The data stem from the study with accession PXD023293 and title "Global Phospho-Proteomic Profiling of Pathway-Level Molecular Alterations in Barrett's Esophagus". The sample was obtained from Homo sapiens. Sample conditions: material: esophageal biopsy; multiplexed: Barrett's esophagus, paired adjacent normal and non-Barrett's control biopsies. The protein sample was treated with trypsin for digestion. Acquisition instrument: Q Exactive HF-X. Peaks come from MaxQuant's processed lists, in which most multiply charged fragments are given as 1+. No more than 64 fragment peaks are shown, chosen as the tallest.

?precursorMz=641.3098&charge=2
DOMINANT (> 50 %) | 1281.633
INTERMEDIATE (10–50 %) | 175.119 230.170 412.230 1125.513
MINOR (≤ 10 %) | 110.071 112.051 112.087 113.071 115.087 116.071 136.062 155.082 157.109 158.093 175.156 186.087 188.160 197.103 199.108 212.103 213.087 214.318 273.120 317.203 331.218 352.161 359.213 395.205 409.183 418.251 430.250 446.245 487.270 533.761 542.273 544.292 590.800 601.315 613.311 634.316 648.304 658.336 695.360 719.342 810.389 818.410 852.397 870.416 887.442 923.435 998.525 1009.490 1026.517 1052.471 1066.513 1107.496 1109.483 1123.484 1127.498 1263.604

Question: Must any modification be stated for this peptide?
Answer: Yes, the peptide bears a TMT 6/10/11-plex tag on the N-terminus.

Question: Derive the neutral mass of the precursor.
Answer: 1280.605 Da; that is (m/z − 1.00728) times 2.

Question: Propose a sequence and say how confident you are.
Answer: [TMT6plex]-SESDAVSSDR, 0.99

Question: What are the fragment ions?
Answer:
175.12	y1
230.17	intact tag
648.30	b4
634.32	y6
719.34	b5
158.09	y1-NH3
1107.50	b9
112.09	imm(R-NH3)
818.41	b6
446.25	b2
273.12	y2-NH3
317.20	b1
157.11	y1-H2O
418.25	a2